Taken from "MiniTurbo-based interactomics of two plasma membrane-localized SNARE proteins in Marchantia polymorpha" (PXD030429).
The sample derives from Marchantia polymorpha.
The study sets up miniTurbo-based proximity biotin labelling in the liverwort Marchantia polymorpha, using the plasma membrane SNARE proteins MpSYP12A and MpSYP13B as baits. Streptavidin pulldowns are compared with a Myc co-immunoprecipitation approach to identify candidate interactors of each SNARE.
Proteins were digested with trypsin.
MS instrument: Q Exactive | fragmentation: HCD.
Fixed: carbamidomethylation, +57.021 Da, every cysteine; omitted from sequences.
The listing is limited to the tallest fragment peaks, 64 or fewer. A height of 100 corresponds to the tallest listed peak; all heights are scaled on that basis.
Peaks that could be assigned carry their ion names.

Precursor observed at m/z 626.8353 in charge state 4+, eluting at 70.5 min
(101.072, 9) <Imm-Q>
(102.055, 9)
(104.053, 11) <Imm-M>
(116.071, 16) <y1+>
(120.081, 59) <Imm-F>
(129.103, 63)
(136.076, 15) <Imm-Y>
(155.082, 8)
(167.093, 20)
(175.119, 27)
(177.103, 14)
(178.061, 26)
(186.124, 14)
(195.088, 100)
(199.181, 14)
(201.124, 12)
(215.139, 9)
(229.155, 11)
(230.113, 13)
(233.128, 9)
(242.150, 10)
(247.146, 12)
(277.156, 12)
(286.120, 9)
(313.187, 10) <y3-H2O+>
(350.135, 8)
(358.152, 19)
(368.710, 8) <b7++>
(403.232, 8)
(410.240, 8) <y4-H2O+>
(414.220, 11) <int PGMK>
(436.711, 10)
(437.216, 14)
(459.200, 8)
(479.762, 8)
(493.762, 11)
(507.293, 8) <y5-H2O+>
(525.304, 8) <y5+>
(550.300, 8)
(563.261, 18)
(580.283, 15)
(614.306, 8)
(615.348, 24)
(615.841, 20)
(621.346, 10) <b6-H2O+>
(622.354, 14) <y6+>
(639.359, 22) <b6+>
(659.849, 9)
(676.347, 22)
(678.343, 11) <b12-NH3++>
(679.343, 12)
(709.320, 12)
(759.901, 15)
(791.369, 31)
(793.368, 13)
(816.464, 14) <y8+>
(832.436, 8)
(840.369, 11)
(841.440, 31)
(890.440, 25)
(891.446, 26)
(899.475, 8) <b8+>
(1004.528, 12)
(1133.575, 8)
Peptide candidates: {"ANRPLSPYTQFPGMKPPPPPSKP": 0.90}
Chemical formula: C116H178N30O30S
Error: +3.0 ppm
Intensity explained: 23%